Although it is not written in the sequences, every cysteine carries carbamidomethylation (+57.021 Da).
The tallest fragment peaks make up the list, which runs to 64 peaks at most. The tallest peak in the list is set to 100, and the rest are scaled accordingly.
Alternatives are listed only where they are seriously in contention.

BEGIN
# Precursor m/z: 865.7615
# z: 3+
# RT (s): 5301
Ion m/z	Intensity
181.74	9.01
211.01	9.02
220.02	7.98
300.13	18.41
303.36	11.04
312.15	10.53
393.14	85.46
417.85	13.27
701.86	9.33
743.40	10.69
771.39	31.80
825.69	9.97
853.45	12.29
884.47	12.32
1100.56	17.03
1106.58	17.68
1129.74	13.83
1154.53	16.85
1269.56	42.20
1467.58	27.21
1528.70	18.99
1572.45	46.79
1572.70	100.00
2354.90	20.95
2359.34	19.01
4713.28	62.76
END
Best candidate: RPSTTVEIESLIDGEDFSETLTR
Estimated confidence: 0.90
Formula: C110H179N29O43 | Theoretical neutral mass: 2594.2712 Da | Error: -3.3 ppm | Observed mass: 2594.263 Da | Order not shown by the fragments: R1-E7, E9-S10, G14-D16, F17-R23
What each peak is:
a7	743.40
b7	771.39
y7	853.45
b8	884.47
b10	1100.56
y10	1154.53
y11	1269.56

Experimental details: The sample was taken from Schistosoma mansoni. Experimental condition: material: esophageal fragment of adult worm; time: adult, 45 days after mouse infection. Cleaved with trypsin. Which instrument? Q Exactive HF.